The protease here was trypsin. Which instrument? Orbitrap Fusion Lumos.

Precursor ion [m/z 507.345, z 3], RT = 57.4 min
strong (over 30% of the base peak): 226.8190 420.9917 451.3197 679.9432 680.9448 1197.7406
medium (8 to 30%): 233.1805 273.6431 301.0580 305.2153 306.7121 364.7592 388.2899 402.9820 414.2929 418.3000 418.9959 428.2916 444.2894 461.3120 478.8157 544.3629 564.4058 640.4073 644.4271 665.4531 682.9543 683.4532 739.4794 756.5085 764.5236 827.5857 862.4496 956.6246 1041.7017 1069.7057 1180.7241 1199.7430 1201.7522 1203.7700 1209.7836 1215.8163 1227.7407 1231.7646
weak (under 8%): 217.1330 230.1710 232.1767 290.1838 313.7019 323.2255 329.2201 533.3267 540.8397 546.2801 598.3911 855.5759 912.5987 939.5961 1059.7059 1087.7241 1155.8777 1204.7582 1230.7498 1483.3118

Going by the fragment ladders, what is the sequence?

Precursor record: m/z 507.345 | charge 3+ | neutral mass 1519.013 Da.

The y ions, taken from the C-terminus, build up from water plus a proton (19.018):
y1 451.3197: +432.3019 = K(+304.21)
y2 564.4058: +113.0861 = L/I
y3 665.4531: +101.0473 = T
y4 764.5236: +99.0705 = V
y ion 1059.7059: +295.1823 = a gap, not read here
From the final y ion to the full peptide (MH+): 460.31 = R with the terminal +304.21

b ladder as read from the N-terminus, with a proton (1.007) as the base:
b1 461.3120: +460.3047 = R with the terminal +304.21
b ion 756.5085: +295.1965 = a gap, not read here
b ion 855.5759: +99.0674 = V
b ion 956.6246: +101.0487 = T
b ion 1069.7057: +113.0811 = L/I
Whole peptide (MH+, less water) minus the last b ion: 432.30 = K(+304.21)

The steps fix (tmtpro)-R(295.1965 Da)VTLK(tmtpro), where a mass stands for residues that they leave open. Leu and Ile weigh the same, so both are written L.

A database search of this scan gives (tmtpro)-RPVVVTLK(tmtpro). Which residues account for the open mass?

The gap of 295.1965 is PVV, calculated 295.190.
Calculated mass 1519.011 Da; observed 1519.013 Da.

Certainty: 0.99
Annotated peaks: y(1) +K(tmtpro) 451.3197, y(2) +L 564.4058, y(3) +T 665.4531, y(4) +V 764.5236, y(7) +PVV 1059.7059, b(1) +(tmtpro)-R 461.3120, b(3)^2 +PV 329.2201, b(4) +V 756.5085, b(5) +V 855.5759, b(5)^2 428.2916, b(6) +T 956.6246, b(6)^2 478.8157, b(7) +L 1069.7057, y(7)-H2O 1041.7017, b(3)-NH3 640.4073, b(4)-NH3 739.4794, b(6)-NH3 939.5961, a(5) 827.5857, tag ion 305.2153